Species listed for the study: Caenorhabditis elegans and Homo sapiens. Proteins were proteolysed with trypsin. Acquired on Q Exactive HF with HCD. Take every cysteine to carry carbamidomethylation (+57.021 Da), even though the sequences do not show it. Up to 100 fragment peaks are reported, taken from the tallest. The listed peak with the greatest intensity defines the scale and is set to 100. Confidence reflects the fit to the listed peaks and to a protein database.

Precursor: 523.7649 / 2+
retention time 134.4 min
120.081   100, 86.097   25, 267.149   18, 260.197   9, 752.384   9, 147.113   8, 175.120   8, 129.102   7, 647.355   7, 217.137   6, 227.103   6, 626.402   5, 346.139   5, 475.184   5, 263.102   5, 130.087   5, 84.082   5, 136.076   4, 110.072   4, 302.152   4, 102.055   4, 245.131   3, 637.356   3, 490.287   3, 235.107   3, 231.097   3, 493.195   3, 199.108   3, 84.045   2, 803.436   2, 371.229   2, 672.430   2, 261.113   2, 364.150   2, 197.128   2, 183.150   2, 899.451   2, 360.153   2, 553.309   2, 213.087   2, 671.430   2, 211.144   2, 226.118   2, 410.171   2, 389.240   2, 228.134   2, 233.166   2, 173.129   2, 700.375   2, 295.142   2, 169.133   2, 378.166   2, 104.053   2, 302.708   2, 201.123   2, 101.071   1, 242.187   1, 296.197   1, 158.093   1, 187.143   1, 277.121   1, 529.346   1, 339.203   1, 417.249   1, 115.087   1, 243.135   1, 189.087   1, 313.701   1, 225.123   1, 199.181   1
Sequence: FFDFTELK
Reliability: confident
Modified residues: none | Molecular formula: C52H71N9O14 | Explained intensity: 70% | Cleavages seen: 7 of 7 | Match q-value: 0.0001 | Taxon: Caenorhabditis elegans | Neutral mass: 1045.515 Da | Residues the ladder does not order: none
Peak labels: immonium E-H2O 84.045; immonium K-NH3 84.082; immonium L/I 86.097; immonium E 102.055; immonium F 120.081; y1-H2O 129.102; y1-NH3 130.087; y1 147.113; internal TE-H2O 213.087; internal EL-H2O 225.123; internal TE 231.097; internal FD-CO 235.107; y2-H2O 242.187; internal EL 243.135; y2 260.197; internal FD 263.102; a2 267.149; b2 295.142; internal DFT-H2O 346.139; internal FTE-H2O 360.153; internal DFT 364.150; y3-H2O 371.229; internal FTE 378.166; y3 389.240; b3 410.171; y4 490.287; internal DFTE 493.195; y5 637.356; y6 752.384; y7 899.451